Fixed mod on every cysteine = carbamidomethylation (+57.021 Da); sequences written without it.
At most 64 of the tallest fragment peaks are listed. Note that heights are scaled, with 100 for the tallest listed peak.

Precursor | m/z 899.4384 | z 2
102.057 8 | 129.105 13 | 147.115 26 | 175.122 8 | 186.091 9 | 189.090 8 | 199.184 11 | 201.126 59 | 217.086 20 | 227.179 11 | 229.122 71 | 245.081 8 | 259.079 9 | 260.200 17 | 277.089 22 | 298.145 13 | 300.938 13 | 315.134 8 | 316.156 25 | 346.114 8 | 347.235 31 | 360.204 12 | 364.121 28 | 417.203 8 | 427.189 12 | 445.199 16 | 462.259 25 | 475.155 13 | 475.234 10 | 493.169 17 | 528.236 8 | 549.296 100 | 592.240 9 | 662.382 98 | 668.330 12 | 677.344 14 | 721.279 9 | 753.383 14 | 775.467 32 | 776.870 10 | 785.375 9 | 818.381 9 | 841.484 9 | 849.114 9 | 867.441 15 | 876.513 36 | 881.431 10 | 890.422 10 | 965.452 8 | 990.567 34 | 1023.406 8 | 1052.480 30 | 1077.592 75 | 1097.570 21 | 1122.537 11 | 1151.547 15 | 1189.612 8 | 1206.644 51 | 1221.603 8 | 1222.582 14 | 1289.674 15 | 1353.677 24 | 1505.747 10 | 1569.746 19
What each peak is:
mz,ion
147.115,y1
260.200,y2
347.235,y3
462.259,y4
549.296,y5
662.382,y6
775.467,y7
876.513,y8
990.567,y9
1077.592,y10
1206.644,y11
1353.677,y12
677.344,y12++
1569.746,y14
785.375,y14++
229.122,b2
316.156,b3
445.199,b4
592.240,b5
721.279,b6
1023.406,b9
129.105,y1-H2O
1189.612,y11-NH3
1289.674,y12-CH4SO
668.330,y12-H2O++
1505.747,y14-CH4SO
753.383,y14-CH4SO++
776.870,y14-NH3++
298.145,b3-H2O
427.189,b4-H2O
528.236,b5-CH4SO
201.126,a2
417.203,a4
867.441,precursor-CH4SO++
890.422,precursor-H2O++
189.090,ES-CO internal
199.184,IL-CO internal
217.086,ES internal
227.179,IL internal
259.079,EM[Oxidation]-H2O internal
277.089,EM[Oxidation] internal
346.114,SEM[Oxidation]-H2O internal
364.121,SEM[Oxidation] internal
493.169,ESEM[Oxidation] internal
102.057,imm. E
Likeliest peptide: VESEM[Oxidation]ESNTILSDSLK [high]
PTMs: oxidation on M5 | Mass error: +15.2 ppm | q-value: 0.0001 | Species: Brochothrix thermosphacta | Measured neutral mass: 1796.862 Da

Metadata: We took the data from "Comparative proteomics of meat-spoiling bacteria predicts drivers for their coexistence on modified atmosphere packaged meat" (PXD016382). The sample: material: bacterial cells; medium: meat simulation medium; time: exponential growth phase. Enzymatic digestion was performed using trypsin. The spectra come from Q Exactive HF-X, and fragmentation was by HCD.